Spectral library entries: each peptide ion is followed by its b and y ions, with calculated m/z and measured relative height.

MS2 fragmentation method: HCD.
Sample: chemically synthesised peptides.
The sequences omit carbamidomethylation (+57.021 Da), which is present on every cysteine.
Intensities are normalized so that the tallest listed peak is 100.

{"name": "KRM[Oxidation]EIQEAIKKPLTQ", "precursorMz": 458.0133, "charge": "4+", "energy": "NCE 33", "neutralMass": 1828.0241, "ms2": [[147.0764,100.0,"y1"],[248.1241,29.0,"y2"],[281.1443,6.0,"b4 2+"],[285.2033,1.0,"b2"],[337.6863,12.0,"b5 2+"],[357.7291,5.0,"y6 2+"],[361.2082,8.0,"y3"],[401.7156,14.0,"b6 2+"],[457.9308,4.0,"b11 3+"],[458.2609,54.0,"y4"],[466.2369,23.0,"b7 2+"],[490.2817,3.0,"b12 3+"],[501.7555,25.0,"b8 2+"],[514.3110,3.0,"y9 2+"],[527.9764,8.0,"b13 3+"],[558.2975,4.0,"b9 2+"],[561.2814,6.0,"b4"],[561.6589,11.0,"b14 3+"],[567.6503,6.0,"y14 3+"],[578.3402,4.0,"y10 2+"],[586.3559,10.0,"y5"],[622.3450,3.0,"b10 2+"],[634.8823,1.0,"y11 2+"],[674.3654,4.0,"b5"],[686.3925,2.0,"b11 2+"],[714.4509,10.0,"y6"],[802.4240,1.0,"b6"],[827.5349,2.0,"y7"],[1002.5037,2.0,"b8"]]}

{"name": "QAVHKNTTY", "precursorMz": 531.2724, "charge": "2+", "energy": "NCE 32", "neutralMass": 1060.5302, "ms2": [[182.0812,85.1,"y1"],[200.1030,50.6,"b2"],[283.1288,73.6,"y2"],[299.1714,35.6,"b3"],[382.1903,54.0,"y6 2+"],[390.2116,24.1,"b7 2+"],[431.7245,100.0,"y7 2+"],[436.2303,24.1,"b4"],[440.7354,42.5,"b8 2+"],[467.2431,13.8,"y8 2+"],[626.3144,65.5,"y5"],[763.3734,90.8,"y6"],[779.4158,14.9,"b7"],[862.4418,58.6,"y7"]]}

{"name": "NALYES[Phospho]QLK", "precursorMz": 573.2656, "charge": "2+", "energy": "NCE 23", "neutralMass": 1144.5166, "ms2": [[147.1128,14.0,"y1"],[186.0873,45.0,"b2"],[260.1969,6.0,"y2"],[299.1714,64.0,"b3"],[424.1835,5.0,"y6 2+"],[462.2347,5.0,"b4"],[480.7255,17.0,"y7 2+"],[516.2441,9.0,"y8 2+"],[555.2538,9.0,"y4"],[684.2964,21.0,"y5"],[847.3597,100.0,"y6"],[960.4438,81.0,"y7"],[1031.4810,3.0,"y8"]]}

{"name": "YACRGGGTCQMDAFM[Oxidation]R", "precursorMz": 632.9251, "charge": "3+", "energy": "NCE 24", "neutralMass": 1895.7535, "ms2": [[175.1190,8.0,"y1"],[235.1077,17.0,"b2"],[322.1544,3.0,"y2"],[393.6673,5.0,"y6 2+"],[412.1794,5.0,"b8 2+"],[457.6966,9.0,"y7 2+"],[469.2228,20.0,"y3"],[492.1947,20.0,"b9 2+"],[537.7119,16.0,"y8 2+"],[540.2599,33.0,"y4"],[551.2395,4.0,"b4"],[556.2240,69.0,"b10 2+"],[588.2357,4.0,"y9 2+"],[621.7443,26.0,"b11 2+"],[655.2868,100.0,"y5"],[673.7679,4.0,"y12 2+"],[679.2578,24.0,"b12 2+"],[722.3039,18.0,"b7"],[751.8185,4.0,"y13 2+"],[786.3273,74.0,"y6"],[788.3105,5.0,"b14 2+"],[823.3516,38.0,"b8"],[831.8338,52.0,"y14 2+"],[867.3524,21.0,"y15 2+"],[914.3859,43.0,"y7"],[983.3822,22.0,"b9"],[1074.4165,4.0,"y8"],[1111.4408,19.0,"b10"]]}

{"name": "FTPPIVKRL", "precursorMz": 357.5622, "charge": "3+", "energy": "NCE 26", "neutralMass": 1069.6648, "ms2": [[249.1234,8.0,"b2"],[314.7289,1.0,"y5 2+"],[363.2552,40.0,"y6 2+"],[411.7816,100.0,"y7 2+"],[416.2980,4.0,"y3"],[462.3055,7.0,"y8 2+"],[515.3664,11.0,"y4"],[628.4504,9.0,"y5"],[725.5032,40.0,"y6"]]}

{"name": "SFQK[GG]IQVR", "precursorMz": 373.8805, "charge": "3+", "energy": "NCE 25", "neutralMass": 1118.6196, "ms2": [[175.1190,18.0,"y1"],[235.1077,26.0,"b2"],[258.1686,1.0,"y4 2+"],[274.1874,33.0,"y2"],[303.1557,8.0,"b4 2+"],[363.1663,9.0,"b3"],[379.2376,12.0,"y5 2+"],[402.2459,100.0,"y3"],[443.2669,12.0,"y6 2+"],[515.3300,44.0,"y4"],[516.8011,6.0,"y7 2+"],[605.3042,17.0,"b4"],[718.3882,2.0,"b5"],[757.4679,5.0,"y5"]]}

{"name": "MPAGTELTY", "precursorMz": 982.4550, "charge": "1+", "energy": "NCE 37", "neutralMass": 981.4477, "ms2": [[182.0812,15.2,"y1"],[229.1005,43.0,"b2"],[283.1288,34.2,"y2"],[300.1376,100.0,"b3"],[357.1591,39.2,"b4"],[458.2068,20.3,"b5"],[587.2494,30.4,"b6"],[700.3334,3.8,"b7"],[851.4146,2.5,"y8"]]}

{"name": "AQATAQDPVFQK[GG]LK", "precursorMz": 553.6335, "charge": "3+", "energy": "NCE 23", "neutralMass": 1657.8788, "ms2": [[147.1128,4.0,"y1"],[200.1030,42.0,"b2"],[260.1969,4.0,"y2"],[271.1401,11.0,"b3"],[315.7003,1.0,"y4 2+"],[372.1878,7.0,"b4"],[389.2345,12.0,"y5 2+"],[443.2249,2.0,"b5"],[487.2951,32.0,"y7 2+"],[502.3347,7.0,"y3"],[544.8086,5.0,"y8 2+"],[571.2834,3.0,"b6"],[608.8379,6.0,"y9 2+"],[630.3933,13.0,"y4"],[644.3564,11.0,"y10 2+"],[686.3104,16.0,"b7"],[694.8802,24.0,"y11 2+"],[700.3519,1.0,"b12 2+"],[730.3988,100.0,"y12 2+"],[777.4617,45.0,"y5"],[783.3632,4.0,"b8"],[876.5302,4.0,"y6"],[882.4316,7.0,"b9"],[973.5829,23.0,"y7"],[1088.6099,8.0,"y8"],[1216.6685,1.0,"y9"]]}